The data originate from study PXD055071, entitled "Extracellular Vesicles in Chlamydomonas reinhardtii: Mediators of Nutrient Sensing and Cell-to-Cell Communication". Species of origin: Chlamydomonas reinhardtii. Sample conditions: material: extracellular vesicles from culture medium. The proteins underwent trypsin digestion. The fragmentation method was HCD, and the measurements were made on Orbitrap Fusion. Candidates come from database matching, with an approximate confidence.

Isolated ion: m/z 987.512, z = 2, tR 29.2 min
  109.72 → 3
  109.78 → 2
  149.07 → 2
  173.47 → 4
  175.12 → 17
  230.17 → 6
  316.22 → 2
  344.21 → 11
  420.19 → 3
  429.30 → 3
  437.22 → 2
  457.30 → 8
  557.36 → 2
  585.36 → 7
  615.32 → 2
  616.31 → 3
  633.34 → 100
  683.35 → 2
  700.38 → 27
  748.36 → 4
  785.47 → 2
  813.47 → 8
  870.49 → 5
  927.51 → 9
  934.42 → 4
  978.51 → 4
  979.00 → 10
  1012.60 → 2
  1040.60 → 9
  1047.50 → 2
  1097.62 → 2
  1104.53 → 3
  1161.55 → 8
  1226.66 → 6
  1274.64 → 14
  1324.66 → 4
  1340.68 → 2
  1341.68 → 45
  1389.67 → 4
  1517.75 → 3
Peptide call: (tmt)-NLQDLGGIGEDPVFDR - 0.99
Modifications: a TMT 6/10/11-plex tag on the N-terminus
Chemical formula: C83[13C]4H137N22[15N]O29
Bonds covered: 13 of 15
From protein: C-type lectin domain-containing protein (CHLRE_06g309951v5, A0A2K3DRP3)
Organism: Chlamydomonas reinhardtii
Annotation:
- y1, 175.12
- cleaved tag, 230.17
- a1, 316.22
- b1, 344.21
- y3-NH3, 420.19
- a2, 429.30
- y3, 437.22
- b2, 457.30
- a3, 557.36
- b3, 585.36
- y5-H2O, 615.32
- y5-NH3, 616.31
- y5, 633.34
- b4-NH3, 683.35
- b4, 700.38
- y6, 748.36
- b5, 813.47
- b6, 870.49
- b7, 927.51
- y8, 934.42
- parent-H2O^2, 978.51
- parent-NH3^2, 979.00
- a8, 1012.60
- b8, 1040.60
- y9, 1047.50
- b9, 1097.62
- y10, 1104.53
- y11, 1161.55
- b10, 1226.66
- y12, 1274.64
- b11-NH3, 1324.66
- b11, 1341.68
- y13, 1389.67
- y14, 1517.75